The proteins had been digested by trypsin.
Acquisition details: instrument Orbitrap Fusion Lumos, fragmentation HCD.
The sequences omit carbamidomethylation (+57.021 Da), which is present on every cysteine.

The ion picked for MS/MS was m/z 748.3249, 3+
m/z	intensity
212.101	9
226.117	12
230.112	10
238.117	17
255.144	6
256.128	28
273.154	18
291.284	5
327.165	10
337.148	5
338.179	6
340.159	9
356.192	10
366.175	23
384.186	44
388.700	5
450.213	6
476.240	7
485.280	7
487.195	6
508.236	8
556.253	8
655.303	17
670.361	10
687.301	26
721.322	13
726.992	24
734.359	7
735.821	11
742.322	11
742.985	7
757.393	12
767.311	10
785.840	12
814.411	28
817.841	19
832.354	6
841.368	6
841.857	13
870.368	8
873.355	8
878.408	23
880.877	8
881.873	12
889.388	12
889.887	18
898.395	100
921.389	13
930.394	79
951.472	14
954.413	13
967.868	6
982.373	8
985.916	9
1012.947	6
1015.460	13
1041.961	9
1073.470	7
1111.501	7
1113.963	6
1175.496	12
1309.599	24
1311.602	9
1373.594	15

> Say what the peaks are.
y3+ 450.213
y6+ 734.359
y8+ 878.408
y9+ 1015.460
y9++ 508.236
y10+ 1175.496
y12+ 1373.594
y12++ 687.301
y13++ 767.311
y14++ 817.841
y15++ 881.873
y16++ 930.394
y19++ 1073.470
b3+ 256.128
b4+ 384.186
b8+ 870.368
y4-CH4SO+ 485.280
y6-CH4SO+ 670.361
y7-CH4SO+ 757.393
y8-CH4SO+ 814.411
y9-CH4SO+ 951.472
y9-CH4SO++ 476.240
y10-CH4SO+ 1111.501
y12-CH4SO+ 1309.599
y12-CH4SO++ 655.303
y14-CH4SO++ 785.840
y15-NH3++ 873.355
y16-CH4SO++ 898.395
y16-H2O++ 921.389
y17-NH3++ 985.916
b3-H2O+ 238.117
b4-H2O+ 366.175
a4+ 356.192
precursor-CH4SO+++ 726.992
precursor-H2O+++ 742.322
internal-TQ-H2O 212.101
internal-QP 226.117
internal-TQ 230.112
internal-TQP 327.165
internal-PQTC 487.195

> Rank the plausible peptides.
PGTQPQTCPTCHGSGQVQM(+15.99)R (0.90)

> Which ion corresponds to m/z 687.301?
m/z: 687.301 | Ion: y12++ | Description: the last 12 residues (PTCHGSGQVQMR), charge 2+

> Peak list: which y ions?
y3, y6, y8, y9, y10, y12, y13, y14, y15, y16 and y19.

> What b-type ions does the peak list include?
b3, b4 and b8.

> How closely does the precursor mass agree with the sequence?
m/z calculated: 748.3299. Resulting error: -6.6 ppm.